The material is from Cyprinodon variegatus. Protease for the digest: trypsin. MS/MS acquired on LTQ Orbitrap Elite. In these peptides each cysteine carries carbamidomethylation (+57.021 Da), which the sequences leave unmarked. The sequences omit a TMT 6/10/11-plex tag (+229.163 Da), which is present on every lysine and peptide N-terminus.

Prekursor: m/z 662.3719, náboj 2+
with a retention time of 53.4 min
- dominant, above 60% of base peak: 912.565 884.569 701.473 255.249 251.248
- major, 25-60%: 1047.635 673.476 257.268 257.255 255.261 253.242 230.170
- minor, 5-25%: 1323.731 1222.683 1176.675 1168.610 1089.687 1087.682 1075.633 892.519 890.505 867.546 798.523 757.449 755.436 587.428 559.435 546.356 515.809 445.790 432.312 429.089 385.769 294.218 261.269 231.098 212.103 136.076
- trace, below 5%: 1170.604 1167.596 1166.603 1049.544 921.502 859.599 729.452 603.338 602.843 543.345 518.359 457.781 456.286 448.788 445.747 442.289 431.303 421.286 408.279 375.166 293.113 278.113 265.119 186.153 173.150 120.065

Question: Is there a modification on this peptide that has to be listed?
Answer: None to report.

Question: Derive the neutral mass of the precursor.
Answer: Neutral mass: 1322.729 Da; formula: (m/z − 1.00728) × 2.

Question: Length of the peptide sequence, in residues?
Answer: Residue count: 7.

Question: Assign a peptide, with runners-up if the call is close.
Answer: KNPNYET [very strong]

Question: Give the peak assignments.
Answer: 120.065 = y1, 587.428 = b1, 701.473 = b2, 798.523 = b3, 912.565 = b4, 1075.633 = b5, 602.843 = b6++, 231.098 = y2-H2O, 559.435 = a1, 673.476 = a2, 884.569 = a4, 1047.635 = a5, 1323.731 = p, 375.166 = int(PNY), 136.076 = Imm-Y, 230.170 = intact tag